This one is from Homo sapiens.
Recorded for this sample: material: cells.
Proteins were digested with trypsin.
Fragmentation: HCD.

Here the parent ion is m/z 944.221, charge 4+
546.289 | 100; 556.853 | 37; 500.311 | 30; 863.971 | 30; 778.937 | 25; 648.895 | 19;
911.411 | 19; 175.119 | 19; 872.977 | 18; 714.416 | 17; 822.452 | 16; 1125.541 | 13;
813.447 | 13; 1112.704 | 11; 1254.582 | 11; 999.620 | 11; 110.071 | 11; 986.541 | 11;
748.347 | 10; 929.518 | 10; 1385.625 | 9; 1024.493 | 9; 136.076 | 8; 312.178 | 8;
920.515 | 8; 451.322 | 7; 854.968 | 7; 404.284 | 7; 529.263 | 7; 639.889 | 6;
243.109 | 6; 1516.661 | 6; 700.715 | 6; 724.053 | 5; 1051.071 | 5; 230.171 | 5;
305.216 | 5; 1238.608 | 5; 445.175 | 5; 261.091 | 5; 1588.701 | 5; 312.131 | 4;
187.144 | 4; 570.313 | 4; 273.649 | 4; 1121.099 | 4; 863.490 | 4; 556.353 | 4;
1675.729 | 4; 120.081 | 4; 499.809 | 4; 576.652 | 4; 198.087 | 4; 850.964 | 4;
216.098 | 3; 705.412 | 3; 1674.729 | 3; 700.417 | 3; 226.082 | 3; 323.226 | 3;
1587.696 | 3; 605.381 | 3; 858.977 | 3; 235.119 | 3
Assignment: [TMTpro]-K[TMTpro]FDIPSMESTLNQSAMMETLYSDPHHR (0.99)
Calculated mass: 3772.8508 Da | Share of listed intensity explained: 86% | Bonds covered: 22 of 26 | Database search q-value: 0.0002 | Neutral mass: 3772.855 Da
Annotation:
175.119 → y1 +R
312.178 → y2 +H
546.289 → y4 +PH
273.649 → y4 2+
748.347 → y6 +SD
911.411 → y7 +Y
1024.493 → y8 +L
1125.541 → y9 +T
1254.582 → y10 +E
1385.625 → y11 +M
1516.661 → y12 +M
1587.696 → y13 +A
1674.729 → y14 +S
999.620 → b3 +[TMTpro]-K[TMTpro]FD
500.311 → b3 2+
1112.704 → b4 +I
556.853 → b4 2+
605.381 → b5 2+ +P
648.895 → b6 2+ +S
714.416 → b7 2+ +M
778.937 → b8 2+ +E
822.452 → b9 2+ +S
872.977 → b10 2+ +T
929.518 → b11 2+ +L
986.541 → b12 2+ +N
529.263 → y4-NH3
639.889 → b6-H2O 2+
705.412 → b7-H2O 2+
813.447 → b9-H2O 2+
863.971 → b10-H2O 2+
920.515 → b11-H2O 2+
1121.099 → b15-NH3 2+
198.087 → internal QS-H2O
216.098 → internal QS
235.119 → internal PH
243.109 → internal NQ
261.091 → internal ME
445.175 → internal PSME
110.071 → imm(H)
120.081 → imm(F)
136.076 → imm(Y)
305.216 → tag ion
1588.701 → y13 13C
1675.729 → y14 13C